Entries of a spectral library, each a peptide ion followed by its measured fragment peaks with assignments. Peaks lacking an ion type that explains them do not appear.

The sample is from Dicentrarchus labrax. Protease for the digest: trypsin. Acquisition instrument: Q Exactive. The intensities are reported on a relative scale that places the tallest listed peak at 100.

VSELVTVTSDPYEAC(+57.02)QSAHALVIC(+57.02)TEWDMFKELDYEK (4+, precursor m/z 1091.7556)
302.1713	14	internal TVT
304.1136	21	internal TSD
312.1553	13	internal SEL-18
316.1502	61	b3
330.1659	63	internal SEL
390.1653	28	internal PYE
401.2397	33	a4
411.2232	30	b4-18
429.2342	100	b4
439.2192	40	y3
461.2033	15	internal PYEA
500.3074	13	a5
510.2923	12	b5-18
528.3034	19	b5
554.2449	14	y4
611.3411	43	b6-18
629.3502	14	b6
667.3288	16	y5
710.4073	16	b7-18
796.3726	26	y6
924.4666	20	y7
1071.5381	14	y8
1111.8348	14	y27^3
1112.1681	35	y27^3 M+1
1202.5740	23	y9
1214.0746	10	y19^2
1317.6130	20	y10
1472.6639	19	y24^2
1503.6753	20	y11
1632.7256	19	y12
1667.2448	14	y27^2
1667.7483	41	y27^2 M+1
1733.7769	13	y13
1734.7802	18	y13 M+1
1893.8043	21	y14
2006.8800	22	y15
Probability: 98%

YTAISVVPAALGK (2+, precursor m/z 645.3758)
129.1027	39	y1-18
130.0865	29	y1-17
136.0758	100	immonium Y
147.1131	33	y1
187.1076	12	y2-17
204.1344	19	y2
237.1231	31	a2
240.1345	30	internal PAA
247.1078	65	b2-18
265.1174	13	b2
317.2177	11	y3
318.1451	57	b3-18
336.1553	10	b3
353.2179	23	internal PAAL
556.3457	88	y6
655.4130	24	y7
754.4800	11	y8
841.5150	44	y9
Probability: 99%

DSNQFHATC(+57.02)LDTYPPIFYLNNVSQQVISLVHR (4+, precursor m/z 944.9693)
308.1967	16	internal PPI
312.1775	23	y2
411.2450	17	y3
455.2646	13	internal PPIF
524.3309	8	y4
611.3619	46	y5
618.3300	11	internal PPIFY
695.7883	9	b12^2
724.4457	56	y6
729.2943	14	b6
731.4151	14	internal PPIFYL
800.3325	18	b7
823.5148	34	y7
901.3792	13	b8
951.5729	23	y8
959.5005	25	y24^3
1061.4121	16	b9
1064.0913	10	y18^2
1079.6354	11	y9
1104.1097	10	y19-17^2
1112.6157	63	y19^2
1113.1171	100	y19^2 M+1
1166.6644	46	y10
1174.4910	8	b10
1265.7349	9	y11
1289.5170	19	b11
1372.5560	23	b12-18
1373.5620	24	b12-18 M+1
1379.7814	9	y12
1390.5731	14	b12
1493.8142	15	y13
1525.6345	8	a13
1535.6265	15	b13-18
1553.6305	19	b13
1606.9037	11	y14
Probability: 99%